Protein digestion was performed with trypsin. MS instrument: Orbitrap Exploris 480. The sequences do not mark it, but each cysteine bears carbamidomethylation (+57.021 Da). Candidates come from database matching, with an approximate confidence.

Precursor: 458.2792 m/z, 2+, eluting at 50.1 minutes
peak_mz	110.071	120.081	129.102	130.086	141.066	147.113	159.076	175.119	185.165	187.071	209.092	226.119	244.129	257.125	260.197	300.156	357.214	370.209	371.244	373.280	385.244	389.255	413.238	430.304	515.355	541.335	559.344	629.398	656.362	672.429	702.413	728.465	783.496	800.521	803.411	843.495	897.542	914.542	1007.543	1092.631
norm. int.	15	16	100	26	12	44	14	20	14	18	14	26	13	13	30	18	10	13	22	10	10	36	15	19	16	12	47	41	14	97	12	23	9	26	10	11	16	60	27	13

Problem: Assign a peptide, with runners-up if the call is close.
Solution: DKIEGLLK
Match probability: 0.99

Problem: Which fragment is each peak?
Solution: 129.102 = y(1)-H2O, 130.086 = y(1)-NH3, 147.113 = y(1), 226.119 = b(2)-H2O, 244.129 = b(2), 260.197 = y(2), 300.156 = internal IEG, 357.214 = b(3), 373.280 = y(3), 413.238 = internal IEGL, 430.304 = y(4), 541.335 = y(5)-H2O, 559.344 = y(5), 656.362 = b(6), 672.429 = y(6), 783.496 = y(7)-NH3, 800.521 = y(7)

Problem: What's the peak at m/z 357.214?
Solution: The signal at m/z 357.214 corresponds to b(3), namely the first 3 residues (DKI), charge 1+.

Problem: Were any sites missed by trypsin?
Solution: 1 missed, following K2.

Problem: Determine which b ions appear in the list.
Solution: b2, b3 and b6.

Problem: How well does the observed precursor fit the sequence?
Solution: Calculated m/z 458.2791 implies an error of +0.2 ppm.